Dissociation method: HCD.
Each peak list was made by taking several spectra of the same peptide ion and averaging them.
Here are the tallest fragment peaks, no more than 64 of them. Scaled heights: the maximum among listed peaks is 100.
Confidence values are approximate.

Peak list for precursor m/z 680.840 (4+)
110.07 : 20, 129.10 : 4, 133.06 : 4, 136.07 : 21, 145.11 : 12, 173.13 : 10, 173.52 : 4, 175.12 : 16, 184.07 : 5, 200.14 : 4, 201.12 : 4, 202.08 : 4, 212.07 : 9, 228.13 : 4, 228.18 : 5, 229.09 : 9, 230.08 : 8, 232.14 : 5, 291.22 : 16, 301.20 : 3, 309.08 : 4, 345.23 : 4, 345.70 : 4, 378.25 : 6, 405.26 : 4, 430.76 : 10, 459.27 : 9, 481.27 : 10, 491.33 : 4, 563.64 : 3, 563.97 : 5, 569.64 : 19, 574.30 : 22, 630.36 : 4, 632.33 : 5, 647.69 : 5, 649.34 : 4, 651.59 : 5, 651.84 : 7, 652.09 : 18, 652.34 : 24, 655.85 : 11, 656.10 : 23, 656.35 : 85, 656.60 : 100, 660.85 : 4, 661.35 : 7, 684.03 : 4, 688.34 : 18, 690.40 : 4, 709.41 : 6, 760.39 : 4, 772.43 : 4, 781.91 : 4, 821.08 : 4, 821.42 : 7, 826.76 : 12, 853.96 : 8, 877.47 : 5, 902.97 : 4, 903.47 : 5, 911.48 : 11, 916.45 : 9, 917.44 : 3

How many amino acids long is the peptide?
Residues: 19.

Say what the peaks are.
175.12 -> y1, 690.40 -> y4, 345.70 -> y4^2+, 430.76 -> y6^2+, 821.42 -> y11^2+, 232.14 -> b1, 345.23 -> b2, 459.27 -> b3, 574.30 -> b4, 688.34 -> b5, 916.45 -> b7, 772.43 -> y11-98^2+, 853.96 -> y12-98^2+, 911.48 -> y13-98^2+, 656.35 -> precursor-98^4+, 136.07 -> Y immonium, 145.11 -> whole tag, 656.60 -> precursor-98^4+ M+1, 917.44 -> b7 M+1

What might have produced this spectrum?
(itraq4)-SLNDNIDYNK(itraq4)NNS(ph)GLNK(itraq4)ER, 0.99

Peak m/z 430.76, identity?
At m/z 430.76: y6^2+, corresponding to the last 6 residues (GLNKER), charge 2+.

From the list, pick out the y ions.
y1, y4, y6 and y11.

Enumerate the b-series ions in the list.
b1, b2, b3, b4, b5 and b7.